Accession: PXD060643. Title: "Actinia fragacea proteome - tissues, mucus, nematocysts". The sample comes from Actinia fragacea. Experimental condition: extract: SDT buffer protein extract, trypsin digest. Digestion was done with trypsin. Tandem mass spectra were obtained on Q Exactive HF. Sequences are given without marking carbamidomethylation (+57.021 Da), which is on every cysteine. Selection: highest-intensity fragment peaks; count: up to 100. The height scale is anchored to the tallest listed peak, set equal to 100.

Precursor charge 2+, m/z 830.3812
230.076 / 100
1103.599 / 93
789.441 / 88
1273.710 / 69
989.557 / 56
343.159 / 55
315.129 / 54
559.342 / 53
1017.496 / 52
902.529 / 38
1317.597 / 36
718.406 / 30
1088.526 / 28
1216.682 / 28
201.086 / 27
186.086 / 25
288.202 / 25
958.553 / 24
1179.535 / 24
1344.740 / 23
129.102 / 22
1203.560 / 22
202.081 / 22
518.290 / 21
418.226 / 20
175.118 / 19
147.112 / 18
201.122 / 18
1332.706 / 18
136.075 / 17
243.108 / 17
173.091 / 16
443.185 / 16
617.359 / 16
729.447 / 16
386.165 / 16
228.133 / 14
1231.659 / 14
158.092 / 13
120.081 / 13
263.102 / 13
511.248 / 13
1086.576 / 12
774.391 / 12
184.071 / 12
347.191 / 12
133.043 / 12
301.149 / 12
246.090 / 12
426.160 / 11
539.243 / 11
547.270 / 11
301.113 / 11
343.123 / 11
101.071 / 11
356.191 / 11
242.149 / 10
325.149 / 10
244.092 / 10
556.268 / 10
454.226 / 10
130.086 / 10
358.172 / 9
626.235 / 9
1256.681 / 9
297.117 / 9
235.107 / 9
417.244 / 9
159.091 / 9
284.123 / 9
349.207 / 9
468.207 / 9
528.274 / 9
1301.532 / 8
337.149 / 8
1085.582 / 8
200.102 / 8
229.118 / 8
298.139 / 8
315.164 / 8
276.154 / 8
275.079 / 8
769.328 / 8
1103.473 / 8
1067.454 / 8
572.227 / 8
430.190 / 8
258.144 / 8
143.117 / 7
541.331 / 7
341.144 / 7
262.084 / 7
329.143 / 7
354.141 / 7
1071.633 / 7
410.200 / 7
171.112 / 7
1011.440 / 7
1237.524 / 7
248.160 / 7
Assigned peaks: 129.102 -> y1-H2O+, 130.086 -> y1-NH3+, 147.112 -> y1+, 159.091 -> immonium W, 202.081 -> a2+, 230.076 -> b2+, 258.144 -> y2-H2O+, 276.154 -> y2+, 301.113 -> internal NDA, 315.164 -> a3+, 325.149 -> b3-H2O+, 343.159 -> b3+, 347.191 -> y3+, 418.226 -> y4+, 547.270 -> y5+, 572.227 -> b5+, 626.235 -> b6-NH3+, 774.391 -> y7+, 1017.496 -> y9+, 1088.526 -> y10+, 1203.560 -> y11+, 1317.597 -> y12+
Ranking:
1) NDINDAWGNLEAAEK: very high
PTMs: none
Elemental formula: C70H106N20O27
Calculated monoisotopic mass: 1658.7536 Da
Precursor error: -3.5 ppm
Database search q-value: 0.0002
Protein match: Alpha-actinin-1-like (LOC116297027, A0A6P8HXB0)
Position in protein: 357-371
Cleavage: one end was not made by the enzyme
Residues the ladder does not order: N1-D2, W7-G8, N9-L10